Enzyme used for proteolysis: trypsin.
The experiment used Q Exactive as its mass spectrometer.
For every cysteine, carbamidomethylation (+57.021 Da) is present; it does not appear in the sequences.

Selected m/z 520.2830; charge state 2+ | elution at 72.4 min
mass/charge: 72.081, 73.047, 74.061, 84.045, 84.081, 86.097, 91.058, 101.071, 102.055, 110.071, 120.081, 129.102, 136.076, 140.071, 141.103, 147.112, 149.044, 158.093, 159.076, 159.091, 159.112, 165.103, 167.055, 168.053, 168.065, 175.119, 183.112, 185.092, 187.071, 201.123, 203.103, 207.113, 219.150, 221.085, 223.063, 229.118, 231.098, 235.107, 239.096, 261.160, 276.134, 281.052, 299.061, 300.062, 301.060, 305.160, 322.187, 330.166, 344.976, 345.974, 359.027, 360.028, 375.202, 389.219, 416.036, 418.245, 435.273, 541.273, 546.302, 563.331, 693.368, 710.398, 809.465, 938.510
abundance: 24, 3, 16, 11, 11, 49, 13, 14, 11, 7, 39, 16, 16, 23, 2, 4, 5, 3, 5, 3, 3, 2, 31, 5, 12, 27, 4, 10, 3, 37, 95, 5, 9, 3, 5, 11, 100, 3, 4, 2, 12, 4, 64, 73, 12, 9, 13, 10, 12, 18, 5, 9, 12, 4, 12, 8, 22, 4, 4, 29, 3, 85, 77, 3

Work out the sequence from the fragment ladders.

Taking the precursor at m/z 520.2830 with its charge of 2+, we get a neutral mass of 1038.551 Da.

y ions read from the C-terminal end; the starting point is water plus a proton (19.018):
y1 175.119: +156.101 = R
y2 322.187: +147.068 = F
y3 435.273: +113.086 = L/I
y4 563.331: +128.058 = Q
y5 710.398: +147.067 = F
y6 809.465: +99.067 = V
y7 938.510: +129.045 = E
Remaining mass between the last y ion and MH+: 101.05 = T

b series from the N-terminal end, starting value H+ (1.007):
b2 231.098: +230.091 = tentatively E + T, or M + V, order unknown
b3 330.166: +99.068 = V

For the matched peptide, TEVFQLFR, the calculated mass is 1038.550 Da. Caveat: nothing in these steps tells L from I.

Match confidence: 0.99
Identified fragments:
72.081 → V immonium
74.061 → a1
84.045 → E-H2O immonium
86.097 → L/I immonium
101.071 → Q immonium
102.055 → E immonium
120.081 → F immonium
158.093 → y1-NH3
175.119 → y1
201.123 → internal EV-CO
203.103 → a2
229.118 → internal EV
231.098 → b2
261.160 → internal LF
276.134 → internal FQ
305.160 → y2-NH3
322.187 → y2
330.166 → b3
375.202 → internal VFQ
389.219 → internal FQL
418.245 → y3-NH3
435.273 → y3
546.302 → y4-NH3
563.331 → y4
693.368 → y5-NH3
710.398 → y5
809.465 → y6
938.510 → y7